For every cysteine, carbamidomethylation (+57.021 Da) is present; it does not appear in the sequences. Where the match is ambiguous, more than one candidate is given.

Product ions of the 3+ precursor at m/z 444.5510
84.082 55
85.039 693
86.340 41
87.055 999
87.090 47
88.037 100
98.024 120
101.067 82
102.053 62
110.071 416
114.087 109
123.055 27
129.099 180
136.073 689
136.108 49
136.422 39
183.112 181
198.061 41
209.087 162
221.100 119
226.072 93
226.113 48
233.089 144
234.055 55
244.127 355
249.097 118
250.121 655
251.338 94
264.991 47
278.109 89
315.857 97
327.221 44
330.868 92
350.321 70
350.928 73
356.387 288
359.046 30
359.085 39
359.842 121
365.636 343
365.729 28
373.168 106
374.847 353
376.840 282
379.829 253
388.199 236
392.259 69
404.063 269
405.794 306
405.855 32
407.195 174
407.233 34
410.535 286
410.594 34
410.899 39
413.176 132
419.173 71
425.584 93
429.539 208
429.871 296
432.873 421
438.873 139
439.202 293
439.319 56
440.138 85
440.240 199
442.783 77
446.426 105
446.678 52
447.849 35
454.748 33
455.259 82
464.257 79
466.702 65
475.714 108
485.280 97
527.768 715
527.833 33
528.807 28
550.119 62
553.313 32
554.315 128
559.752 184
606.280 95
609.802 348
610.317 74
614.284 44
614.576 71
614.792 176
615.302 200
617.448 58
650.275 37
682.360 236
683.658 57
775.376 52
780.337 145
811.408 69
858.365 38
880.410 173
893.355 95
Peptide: NYDKEEIQHR - 0.90
Mods: none; Formula: C56H86N18O20; Calculated mass: 1330.6266 Da; Precursor mass error: +3.4 ppm; Share of listed intensity explained: 28%; Cleavages seen: 5 of 9; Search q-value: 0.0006; Protein: ABC-type D-xylose/L-arabinose transporter (malK, I3R823); Order taken from the database: N1-Y2, D3-K4, Q8-R10
Assigned peaks: 87.055 [a_1]; 110.071 [immonium H]; 136.073 [immonium Y]; 250.121 [a_2]; 278.109 [b_2]; 373.168 [internal-DKE]; 438.873 [parent-NH3+++]; 440.240 [y_3]; 527.768 [y_8++]; 553.313 [y_4]; 650.275 [b_5]; 682.360 [y_5]; 811.408 [y_6]

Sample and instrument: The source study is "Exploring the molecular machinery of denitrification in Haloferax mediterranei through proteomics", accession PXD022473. Origin (species): Haloferax mediterranei ATCC 33500. Conditions of this sample: strain: R-4 (ATCC 33500); material: membrane fraction (detergent micelles); genotype: wild type; treatment: anaerobic with 50 mM nitrate (denitrifying); time: 6 days anaerobic incubation; medium: 20% salt water with 0.5% yeast extract; extract: Triton X-100 solubilised membrane proteins; method: reversed-phase peptide LC, positive ESI QTOF, Auto MS/MS. The peptides result from digestion with trypsin. Ion dissociation was performed by CID.